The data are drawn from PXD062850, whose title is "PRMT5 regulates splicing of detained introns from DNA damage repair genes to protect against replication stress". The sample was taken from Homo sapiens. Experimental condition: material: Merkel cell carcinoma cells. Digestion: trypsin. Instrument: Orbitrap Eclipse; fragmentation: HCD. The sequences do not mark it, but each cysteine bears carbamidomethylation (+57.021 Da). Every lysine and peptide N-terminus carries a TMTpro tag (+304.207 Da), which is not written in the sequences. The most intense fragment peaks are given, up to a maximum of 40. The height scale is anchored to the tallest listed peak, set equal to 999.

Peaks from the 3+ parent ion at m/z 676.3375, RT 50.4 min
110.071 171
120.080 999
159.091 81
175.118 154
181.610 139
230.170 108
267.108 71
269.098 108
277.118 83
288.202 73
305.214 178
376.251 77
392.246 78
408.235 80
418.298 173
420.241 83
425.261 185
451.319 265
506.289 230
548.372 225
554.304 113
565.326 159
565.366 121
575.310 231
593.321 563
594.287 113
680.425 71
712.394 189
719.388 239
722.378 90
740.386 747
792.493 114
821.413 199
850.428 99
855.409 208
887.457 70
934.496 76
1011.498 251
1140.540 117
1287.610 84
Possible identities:
- SNSFFEGVDWEHIR | very high
Mods: only the fixed ones; Monoisotopic mass: 2025.9869 Da; Error: +1.8 ppm; Matched intensity: 70%; Bonds covered: 12 of 13; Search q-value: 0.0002; Protein: Serine/threonine-protein kinase 38 (STK38, Q15208); Order taken from the database: G7-V8
Peak assignments: y1 = 175.12, y2 = 288.20, y3 = 425.26, y4 = 554.30, y6 = 855.41, y8 = 1011.50, y9 = 1140.54, b1 = 392.25, b2 = 506.29, b3 = 593.32, b4 = 740.39, b5 = 887.46, b9 = 1287.61, y3-NH3 = 408.24, b3-H2O = 575.31, b4-H2O = 722.38, a3 = 565.33, a4 = 712.39, int(EH) = 267.11, int(FE) = 277.12, immonium H = 110.07, immonium F = 120.08, immonium W = 159.09, tag ion = 305.21